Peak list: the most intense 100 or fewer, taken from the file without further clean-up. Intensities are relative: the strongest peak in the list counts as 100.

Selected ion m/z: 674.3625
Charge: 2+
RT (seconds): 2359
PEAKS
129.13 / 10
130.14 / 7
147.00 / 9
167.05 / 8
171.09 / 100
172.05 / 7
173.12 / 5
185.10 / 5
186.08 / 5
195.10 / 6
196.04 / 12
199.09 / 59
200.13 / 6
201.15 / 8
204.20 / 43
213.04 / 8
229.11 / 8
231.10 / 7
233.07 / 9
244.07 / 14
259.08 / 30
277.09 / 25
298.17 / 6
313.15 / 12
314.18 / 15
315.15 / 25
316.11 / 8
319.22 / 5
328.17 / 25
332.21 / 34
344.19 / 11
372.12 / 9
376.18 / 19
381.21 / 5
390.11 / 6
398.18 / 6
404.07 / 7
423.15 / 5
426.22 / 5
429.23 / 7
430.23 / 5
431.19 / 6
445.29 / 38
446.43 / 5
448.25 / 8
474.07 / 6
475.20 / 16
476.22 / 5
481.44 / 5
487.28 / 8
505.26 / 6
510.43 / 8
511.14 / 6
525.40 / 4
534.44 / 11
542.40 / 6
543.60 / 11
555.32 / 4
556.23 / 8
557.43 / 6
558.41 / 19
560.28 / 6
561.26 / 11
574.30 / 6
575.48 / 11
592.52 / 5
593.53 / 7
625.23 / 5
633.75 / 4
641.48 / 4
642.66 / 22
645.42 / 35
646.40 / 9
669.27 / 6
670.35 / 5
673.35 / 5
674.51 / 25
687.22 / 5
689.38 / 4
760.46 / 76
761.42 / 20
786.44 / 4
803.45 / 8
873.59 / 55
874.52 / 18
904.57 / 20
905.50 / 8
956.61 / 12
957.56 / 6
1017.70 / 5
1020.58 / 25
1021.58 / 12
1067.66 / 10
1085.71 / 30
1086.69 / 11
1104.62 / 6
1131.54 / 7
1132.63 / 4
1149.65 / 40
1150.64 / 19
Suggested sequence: VVEM[Oxidation]IDSLLQGK
P(correct): 99%
Mods: oxidation on M4
Chemical formula: C58H102N14O20S
Calculated monoisotopic mass: 1346.7116 Da
Error: -0.8 ppm
Explained intensity: 54%
Bond coverage: 10 of 11
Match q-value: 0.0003
Protein match: Putative solute-binding component of ABC transporter (Ccel_1987, B8I3J2)
Residues: 319-330
Organism: Ruminiclostridium cellulolyticum
Order taken from the database: none
Peak annotations: [(129.13, "y1-H2O"), (147.00, "y1"), (171.09, "a2"), (186.08, "y2-H2O"), (199.09, "b2"), (204.20, "y2"), (314.18, "y3-H2O"), (315.15, "y3-NH3"), (328.17, "b3"), (332.21, "y3"), (445.29, "y4"), (446.43, "y4 isotope"), (475.20, "b4"), (476.22, "b4 isotope"), (558.41, "y5"), (560.28, "a5"), (575.48, "y10 2+"), (645.42, "y6"), (646.40, "y6 isotope"), (760.46, "y7"), (761.42, "y7 isotope"), (873.59, "y8"), (874.52, "y8 isotope"), (1020.58, "y9"), (1021.58, "y9 isotope"), (1131.54, "y10-H2O"), (1149.65, "y10"), (1150.64, "y10 isotope")]

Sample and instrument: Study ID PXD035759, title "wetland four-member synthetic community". Sample details: organism: Ruminiclostridium cellulolyticum + Desulfovibrio vulgaris + Methanospirillum hungatei + Methanosaeta concilii; strain: H10 + Hildenborough + JF-1 + GP6; material: cells (quad-culture cell pellet); medium: modified VM medium with 10 g/L cellulose. Cleaved with trypsin. Measured on LTQ Orbitrap Elite (HCD). Expect fragment mass errors of up to 0.5 m/z.